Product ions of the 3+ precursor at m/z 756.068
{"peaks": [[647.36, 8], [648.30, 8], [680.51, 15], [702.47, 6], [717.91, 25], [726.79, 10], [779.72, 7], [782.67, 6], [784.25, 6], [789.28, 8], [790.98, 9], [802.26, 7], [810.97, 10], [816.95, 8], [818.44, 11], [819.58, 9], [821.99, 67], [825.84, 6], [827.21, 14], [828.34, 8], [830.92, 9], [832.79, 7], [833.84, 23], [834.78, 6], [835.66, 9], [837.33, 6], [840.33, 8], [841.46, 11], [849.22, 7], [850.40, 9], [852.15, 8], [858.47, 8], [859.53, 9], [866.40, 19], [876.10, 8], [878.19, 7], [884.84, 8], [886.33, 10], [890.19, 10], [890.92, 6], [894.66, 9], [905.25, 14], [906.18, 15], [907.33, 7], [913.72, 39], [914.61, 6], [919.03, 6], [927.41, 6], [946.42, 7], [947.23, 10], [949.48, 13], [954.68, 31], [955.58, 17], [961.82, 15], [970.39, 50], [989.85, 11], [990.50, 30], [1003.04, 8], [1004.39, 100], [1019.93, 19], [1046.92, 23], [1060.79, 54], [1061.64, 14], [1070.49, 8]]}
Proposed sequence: DLVIGMGERLSC[Carbamidomethyl]RFMAAVLK
How sure: very strong, 99%
Elemental formula: C98H168N28O27S3; Explained intensity: 31%; From protein: Aspartokinase (hom3, O60163); Taxon: Schizosaccharomyces pombe; Order taken from the database: D1-V3, G5-G7, E8-A16
Peak assignments: 790.98 y13 2+, 913.72 y16 2+, 919.03 b16 2+, 954.68 b17 2+, 970.39 y17 2+, 1004.39 b18 2+, 1060.79 b19 2+

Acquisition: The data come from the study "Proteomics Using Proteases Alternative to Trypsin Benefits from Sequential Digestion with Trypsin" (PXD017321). Sample: Schizosaccharomyces pombe OY26. Conditions of this sample: strain: oy26; material: whole cell lysate; extract: in-gel digest with AspN. Peptides were generated by digestion with Asp-N. The instrument in this experiment was LTQ Orbitrap Elite; ions were fragmented by CID. Expect fragment mass errors of up to 0.5 m/z.